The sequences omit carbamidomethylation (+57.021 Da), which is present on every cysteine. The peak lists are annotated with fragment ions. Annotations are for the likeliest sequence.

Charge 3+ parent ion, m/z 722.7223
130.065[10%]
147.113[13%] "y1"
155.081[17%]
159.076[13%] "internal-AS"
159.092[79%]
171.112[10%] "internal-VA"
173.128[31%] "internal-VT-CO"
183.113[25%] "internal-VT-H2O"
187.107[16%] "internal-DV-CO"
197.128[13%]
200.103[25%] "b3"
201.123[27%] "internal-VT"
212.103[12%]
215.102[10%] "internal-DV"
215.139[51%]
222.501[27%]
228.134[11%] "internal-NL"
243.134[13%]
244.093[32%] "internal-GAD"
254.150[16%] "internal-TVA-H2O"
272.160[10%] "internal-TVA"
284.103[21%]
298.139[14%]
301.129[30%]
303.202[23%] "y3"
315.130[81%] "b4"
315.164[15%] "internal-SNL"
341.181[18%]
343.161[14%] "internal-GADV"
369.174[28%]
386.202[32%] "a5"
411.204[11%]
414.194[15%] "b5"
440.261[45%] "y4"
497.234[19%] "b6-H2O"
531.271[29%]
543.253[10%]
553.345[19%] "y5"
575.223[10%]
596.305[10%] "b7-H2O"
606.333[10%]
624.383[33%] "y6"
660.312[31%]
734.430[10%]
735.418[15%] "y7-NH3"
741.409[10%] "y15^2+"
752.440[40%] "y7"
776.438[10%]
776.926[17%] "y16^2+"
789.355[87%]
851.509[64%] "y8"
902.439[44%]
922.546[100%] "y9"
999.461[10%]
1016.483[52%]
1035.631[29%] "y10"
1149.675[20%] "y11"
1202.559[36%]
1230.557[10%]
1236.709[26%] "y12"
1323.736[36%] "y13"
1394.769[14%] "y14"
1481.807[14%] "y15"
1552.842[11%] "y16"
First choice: AGADVTVASASSNLAVQALHGVK
Estimated confidence: confident, 99%
Calculated mass: 2165.1440 Da
Error: +0.5 ppm
Bond coverage: 18 of 22
From protein: Protein thiJ (KK1_026812, A0A151S9C5)
Protein's organism: Cajanus cajan
Observed mass: 2165.145 Da
Order not shown by the fragments: A1-A3, T6-V7, G21-V22
Probable second peptide in the scan: EIWNIEECRVP, 2+, precursor 722.85. Ions: 215.139: y2; 243.134: b2; 531.271: y4; 543.253: b4; 660.312: y5; 789.355: y6; 902.439: y7; 1016.483: y8; 1202.559: y9; 1230.557: b9

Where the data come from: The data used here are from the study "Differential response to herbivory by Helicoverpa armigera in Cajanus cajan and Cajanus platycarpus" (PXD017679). The origin of the sample is Cajanus cajan. Conditions of this sample: material: leaf. Peptides were produced with trypsin as the protease. Recorded on Q Exactive HF.